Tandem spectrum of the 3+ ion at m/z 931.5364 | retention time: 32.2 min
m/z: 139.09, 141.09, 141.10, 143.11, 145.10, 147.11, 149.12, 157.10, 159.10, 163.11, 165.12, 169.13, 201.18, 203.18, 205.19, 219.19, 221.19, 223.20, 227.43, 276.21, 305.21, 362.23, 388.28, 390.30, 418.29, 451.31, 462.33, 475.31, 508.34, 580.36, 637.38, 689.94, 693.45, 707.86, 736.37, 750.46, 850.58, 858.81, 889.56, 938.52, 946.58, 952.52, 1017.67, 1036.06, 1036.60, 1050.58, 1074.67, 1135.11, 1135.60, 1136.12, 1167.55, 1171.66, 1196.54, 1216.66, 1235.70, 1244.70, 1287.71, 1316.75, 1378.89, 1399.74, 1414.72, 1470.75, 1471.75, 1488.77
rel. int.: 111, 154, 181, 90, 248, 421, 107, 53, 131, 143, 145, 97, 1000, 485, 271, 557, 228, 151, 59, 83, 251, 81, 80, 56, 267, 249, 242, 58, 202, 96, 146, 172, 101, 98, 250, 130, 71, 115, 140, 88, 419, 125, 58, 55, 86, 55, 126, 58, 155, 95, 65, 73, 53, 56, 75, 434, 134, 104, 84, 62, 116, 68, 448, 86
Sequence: [iTRAQ8plex]-LK[iTRAQ8plex]EC[Carbamidomethyl]C[Carbamidomethyl]DK[iTRAQ8plex]PVLE[Carbamidomethyl]K[iTRAQ8plex], 0.60
Precursor neutral mass: 2791.587 Da
Peak assignments:
451.31 y(1)
637.38 y(2)
750.46 y(3)
946.58 y(5)
1378.89 y(6)
689.94 y(6)²⁺
418.29 b(1)
850.58 b(2)
1414.72 b(6)
707.86 b(6)²⁺
1171.66 b(11)²⁺
390.30 a(1)
305.21 cleaved tag

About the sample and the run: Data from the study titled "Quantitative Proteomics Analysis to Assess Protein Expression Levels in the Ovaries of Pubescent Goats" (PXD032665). This sample is of Capra hircus origin. Recorded for this sample: strain: Anhui white goat; material: ovary; itraq mix: prepubertal and pubertal ovaries. The digesting enzyme was trypsin. The measurements were made on Q Exactive HF.